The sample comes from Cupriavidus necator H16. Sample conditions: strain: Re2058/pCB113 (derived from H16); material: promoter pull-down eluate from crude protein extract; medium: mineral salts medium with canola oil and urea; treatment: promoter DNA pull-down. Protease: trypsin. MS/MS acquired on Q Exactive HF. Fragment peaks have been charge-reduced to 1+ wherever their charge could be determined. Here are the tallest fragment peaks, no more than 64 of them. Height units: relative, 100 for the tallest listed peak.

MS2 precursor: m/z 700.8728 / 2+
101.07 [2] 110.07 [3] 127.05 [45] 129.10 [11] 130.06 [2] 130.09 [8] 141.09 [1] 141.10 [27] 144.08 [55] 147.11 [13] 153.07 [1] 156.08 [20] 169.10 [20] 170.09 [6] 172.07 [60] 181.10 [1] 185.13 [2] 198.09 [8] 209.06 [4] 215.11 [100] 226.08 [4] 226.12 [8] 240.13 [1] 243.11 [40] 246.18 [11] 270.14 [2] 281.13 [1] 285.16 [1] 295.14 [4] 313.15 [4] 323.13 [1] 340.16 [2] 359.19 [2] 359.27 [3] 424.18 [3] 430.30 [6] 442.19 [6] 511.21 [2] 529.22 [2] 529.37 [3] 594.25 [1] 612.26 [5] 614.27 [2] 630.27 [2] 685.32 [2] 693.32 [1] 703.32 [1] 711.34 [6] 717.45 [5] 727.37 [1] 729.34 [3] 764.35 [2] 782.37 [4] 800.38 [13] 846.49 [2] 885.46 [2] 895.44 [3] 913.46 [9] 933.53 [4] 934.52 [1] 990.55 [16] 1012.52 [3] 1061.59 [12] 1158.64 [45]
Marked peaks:
147.11  y(1) +K
246.18  y(2) +V
359.27  y(3) +I
430.30  y(4) +A
529.37  y(5) +V
717.45  y(7) +ST
846.49  y(8) +E
933.53  y(9) +S
990.55  y(10) +G
1061.59  y(11) +A
1158.64  y(12) +P
172.07  b(1) +(cam)-N
243.11  b(2) +A
340.16  b(3) +P
129.10  y(1)-18
130.09  y(1)-17
226.08  b(2)-17
323.13  b(3)-17
144.08  a(1)
215.11  a(2)
141.10  internal AP-28
169.10  internal AP
185.13  internal AI
226.12  internal PAG
240.13  internal APA
313.15  internal PAGS
359.19  internal STVA
442.19  internal PAGSE
529.22  internal PAGSES
What it could be:
- (cam)-NAPAGSESTVAIVK (confidence 0.85)
Formula: C59H101N17O22 | Calculated mass: 1399.7307 Da | Share of listed intensity explained: 74% | Bond coverage: 12 of 13 | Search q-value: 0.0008 | Protein: Phasin (phaP1, Q0KBV4) | Precursor neutral mass: 1399.731 Da | Residues whose order the peaks leave open: S8-T9